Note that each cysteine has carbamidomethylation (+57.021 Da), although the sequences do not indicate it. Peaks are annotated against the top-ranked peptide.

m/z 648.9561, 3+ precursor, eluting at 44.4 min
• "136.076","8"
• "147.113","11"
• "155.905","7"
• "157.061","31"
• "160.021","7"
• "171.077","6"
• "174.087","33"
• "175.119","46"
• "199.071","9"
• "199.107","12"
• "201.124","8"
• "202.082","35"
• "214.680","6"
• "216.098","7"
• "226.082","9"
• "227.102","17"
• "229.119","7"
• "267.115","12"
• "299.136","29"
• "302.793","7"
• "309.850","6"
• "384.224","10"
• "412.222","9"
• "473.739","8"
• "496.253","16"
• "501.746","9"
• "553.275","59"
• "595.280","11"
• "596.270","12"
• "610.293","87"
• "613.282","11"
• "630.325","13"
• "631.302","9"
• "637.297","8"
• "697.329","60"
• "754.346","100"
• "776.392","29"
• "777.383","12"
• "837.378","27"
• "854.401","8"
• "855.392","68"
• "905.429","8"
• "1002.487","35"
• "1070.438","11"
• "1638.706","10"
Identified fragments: y1 +R at 175.119 | y4 +GTY at 496.253 | y5 +G at 553.275 | y6 +G at 610.293 | y7 +S at 697.329 | y8 +G at 754.346 | y9 +T at 855.392 | b2 +NS at 202.082 | b3 +P at 299.136 | b6 +SNL at 613.282 | y9-H2O at 837.378 | b6-H2O at 595.280 | b6-NH3 at 596.270 | a2 at 174.087 | LS internal at 201.124 | GGT internal at 216.098 | PSNL internal at 412.222 | immonium Y at 136.076
Leading candidate: NSPSNLSSSSETGSGGGTYR
ID confidence: very strong, 99%
Modified residues: none; Elemental formula: C76H121N25O35; Monoisotopic mass: 1943.8457 Da; Explained intensity: 66%; Measured neutral mass: 1943.846 Da

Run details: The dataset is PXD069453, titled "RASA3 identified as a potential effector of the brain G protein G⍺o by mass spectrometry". Origin (species): Mus musculus. Whole brain lysate pretreated with GDP or GTPγS; anti-Gαo or control IgG crosslinked-bead IP; short SDS-PAGE gel plug, in-gel trypsin digestion; nanoACQUITY UPLC C18, Q Exactive Plus DDA HCD. Sample conditions: material: whole brain lysate immunoprecipitate; treatment: control IgG IP; extract: gel plug in-gel tryptic digest. Digested with trypsin. Spectra from Q Exactive Plus, fragmentation method HCD.